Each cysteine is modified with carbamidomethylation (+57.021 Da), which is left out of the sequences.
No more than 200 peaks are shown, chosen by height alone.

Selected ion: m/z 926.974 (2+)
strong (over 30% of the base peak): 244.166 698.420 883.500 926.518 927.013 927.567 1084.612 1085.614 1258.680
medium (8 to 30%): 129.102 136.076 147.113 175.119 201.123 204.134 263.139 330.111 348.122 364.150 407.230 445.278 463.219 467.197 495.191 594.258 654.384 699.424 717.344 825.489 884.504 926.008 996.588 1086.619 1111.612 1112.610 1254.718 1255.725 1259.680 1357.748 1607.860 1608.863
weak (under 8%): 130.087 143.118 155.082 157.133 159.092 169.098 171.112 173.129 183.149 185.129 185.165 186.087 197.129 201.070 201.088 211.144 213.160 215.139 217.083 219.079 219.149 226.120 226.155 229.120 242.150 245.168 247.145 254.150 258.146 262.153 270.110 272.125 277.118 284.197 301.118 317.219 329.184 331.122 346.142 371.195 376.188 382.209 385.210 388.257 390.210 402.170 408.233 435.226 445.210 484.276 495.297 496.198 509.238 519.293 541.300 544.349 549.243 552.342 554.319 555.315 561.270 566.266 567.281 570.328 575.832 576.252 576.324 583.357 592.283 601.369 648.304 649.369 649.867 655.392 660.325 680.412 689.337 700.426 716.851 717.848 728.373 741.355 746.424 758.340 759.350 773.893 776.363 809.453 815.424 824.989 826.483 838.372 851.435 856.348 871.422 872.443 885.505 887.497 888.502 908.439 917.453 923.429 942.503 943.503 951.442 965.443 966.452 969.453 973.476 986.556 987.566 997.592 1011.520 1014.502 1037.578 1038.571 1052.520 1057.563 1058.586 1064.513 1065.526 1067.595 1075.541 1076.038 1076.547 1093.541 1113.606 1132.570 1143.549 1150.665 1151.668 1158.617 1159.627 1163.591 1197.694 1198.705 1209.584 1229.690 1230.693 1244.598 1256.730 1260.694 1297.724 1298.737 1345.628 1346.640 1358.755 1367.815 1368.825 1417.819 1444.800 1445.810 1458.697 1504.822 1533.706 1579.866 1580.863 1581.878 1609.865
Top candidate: MSEFVFN(deam)IGQPGVGALGK via the M+1 peak (confidence 90%)
Modifications: deamidation on N7
Formula: C84H130N20O25S
Intensity explained: 33%
Bond coverage: 15 of 17
Residues whose order the peaks leave open: M1-S2, G9-Q10
What each peak is: 129.102 -> y1-H2O | 130.087 -> y1-NH3 | 147.113 -> y1 | 201.070 -> b2-H2O | 204.134 -> y2 | 219.079 -> b2 | 242.150 -> internal GAL | 254.150 -> internal PGV | 317.219 -> y3 | 330.111 -> b3-H2O | 346.142 -> internal SEF-H2O | 348.122 -> b3 | 364.150 -> internal SEF | 376.188 -> internal EFV | 382.209 -> internal QPGV | 388.257 -> y4 | 445.278 -> y5 | 463.219 -> internal SEFV | 467.197 -> a4 | 495.191 -> b4 | 496.198 -> b4 iso1 | 509.238 -> internal FVFN(deam) | 544.349 -> y6 | 566.266 -> a5 | 576.252 -> b5-H2O | 594.258 -> b5 | 601.369 -> y7 | 698.420 -> y8 | 699.424 -> y8 iso1 | 700.426 -> y8 iso2 | 809.453 -> y9-NH3 | 856.348 -> b7 | 883.500 -> y10 | 884.504 -> y10 iso1 | 885.505 -> y10 iso2 | 996.588 -> y11 | 997.592 -> y11 iso1 | 1111.612 -> y12 | 1112.610 -> y12 iso1 | 1113.606 -> y12 iso2 | 1258.680 -> y13 | 1259.680 -> y13 iso1 | 1260.694 -> y13 iso2 | 1357.748 -> y14 | 1358.755 -> y14 iso1 | 1504.822 -> y15

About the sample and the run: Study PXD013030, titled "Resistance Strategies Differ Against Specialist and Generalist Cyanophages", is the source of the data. Sample details: organism: Synechococcus; treatment: cyanophage infection. The peptides come from proteins digested with trypsin. Recorded with HCD fragmentation (instrument: Q Exactive).